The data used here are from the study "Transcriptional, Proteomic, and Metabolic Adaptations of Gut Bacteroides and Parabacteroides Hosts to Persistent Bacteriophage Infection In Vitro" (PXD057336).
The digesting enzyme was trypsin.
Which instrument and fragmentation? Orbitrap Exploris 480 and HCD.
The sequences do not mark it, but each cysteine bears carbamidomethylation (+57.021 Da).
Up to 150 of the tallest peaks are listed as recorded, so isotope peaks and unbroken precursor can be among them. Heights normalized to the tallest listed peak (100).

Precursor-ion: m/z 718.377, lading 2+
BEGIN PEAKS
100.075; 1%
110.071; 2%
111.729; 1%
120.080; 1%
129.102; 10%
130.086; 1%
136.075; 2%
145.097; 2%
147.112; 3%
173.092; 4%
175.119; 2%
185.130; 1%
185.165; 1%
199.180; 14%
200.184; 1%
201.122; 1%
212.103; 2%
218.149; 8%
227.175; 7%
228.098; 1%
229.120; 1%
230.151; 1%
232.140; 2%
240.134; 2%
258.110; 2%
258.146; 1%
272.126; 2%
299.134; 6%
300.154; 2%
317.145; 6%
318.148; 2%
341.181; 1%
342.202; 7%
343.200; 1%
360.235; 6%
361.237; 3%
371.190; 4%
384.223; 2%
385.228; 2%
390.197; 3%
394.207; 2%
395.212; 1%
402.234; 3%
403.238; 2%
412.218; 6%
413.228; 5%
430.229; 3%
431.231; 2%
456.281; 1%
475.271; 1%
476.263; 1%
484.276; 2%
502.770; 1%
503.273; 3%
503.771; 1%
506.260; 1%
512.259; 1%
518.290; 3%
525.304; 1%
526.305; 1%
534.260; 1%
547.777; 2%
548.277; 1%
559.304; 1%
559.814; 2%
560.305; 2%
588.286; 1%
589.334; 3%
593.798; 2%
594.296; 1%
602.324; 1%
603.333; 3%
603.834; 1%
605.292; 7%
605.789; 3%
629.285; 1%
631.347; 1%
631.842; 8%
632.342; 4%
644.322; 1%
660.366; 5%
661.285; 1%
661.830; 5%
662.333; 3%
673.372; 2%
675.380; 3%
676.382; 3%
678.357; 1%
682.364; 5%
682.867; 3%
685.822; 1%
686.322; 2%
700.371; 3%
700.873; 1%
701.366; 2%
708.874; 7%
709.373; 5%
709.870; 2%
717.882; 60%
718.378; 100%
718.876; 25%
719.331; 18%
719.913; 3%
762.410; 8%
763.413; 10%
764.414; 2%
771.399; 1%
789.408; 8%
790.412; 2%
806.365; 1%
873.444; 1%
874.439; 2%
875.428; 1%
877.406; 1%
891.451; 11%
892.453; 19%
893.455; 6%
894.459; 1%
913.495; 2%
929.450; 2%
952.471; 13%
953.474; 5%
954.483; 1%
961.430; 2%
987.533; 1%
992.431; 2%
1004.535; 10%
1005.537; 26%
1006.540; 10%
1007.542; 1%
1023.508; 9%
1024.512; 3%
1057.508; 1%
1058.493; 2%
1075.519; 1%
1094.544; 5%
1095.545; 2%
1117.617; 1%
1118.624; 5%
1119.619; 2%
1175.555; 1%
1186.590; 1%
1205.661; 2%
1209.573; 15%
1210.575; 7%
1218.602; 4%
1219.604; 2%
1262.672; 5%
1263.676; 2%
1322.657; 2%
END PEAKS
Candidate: ILDAAYEAAKGDAK
Certainty: 99%
Modified residues: none
Calculated monoisotopic mass: 1434.7355 Da
Backbone bonds with an ion: 12 of 13
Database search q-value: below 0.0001
Measured neutral mass: 1434.739 Da
Labelled peaks: y1-18 129.102 | y1-17 130.086 | Y immonium 136.075 | y1 147.112 | a2 199.180 | a2+i 200.184 | y2-17 201.122 | y2 218.149 | b2 227.175 | int DAA 258.110 | int EAA 272.126 | int LDA 300.154 | b3 342.202 | int LDAA 371.190 | y4 390.197 | a5 456.281 | b5 484.276 | y10(2+) 512.259 | y5 518.290 | y11(2+) 547.777 | y11(2+)+i 548.277 | y6 589.334 | y12(2+) 605.292 | y12(2+)+i 605.789 | y7 660.366 | y13(2+) 661.830 | y13(2+)+i 662.333 | precursor(2+) 718.378 | precursor(2+)+i 718.876 | y8-18 771.399 | y8 789.408 | y8+i 790.412 | y9 952.471 | y9+i 953.474 | y9+2i 954.483 | y10 1023.508 | y10+i 1024.512 | y11 1094.544 | y11+i 1095.545 | y12 1209.573 | y12+i 1210.575 | b12 1218.602 | b12+i 1219.604 | y13 1322.657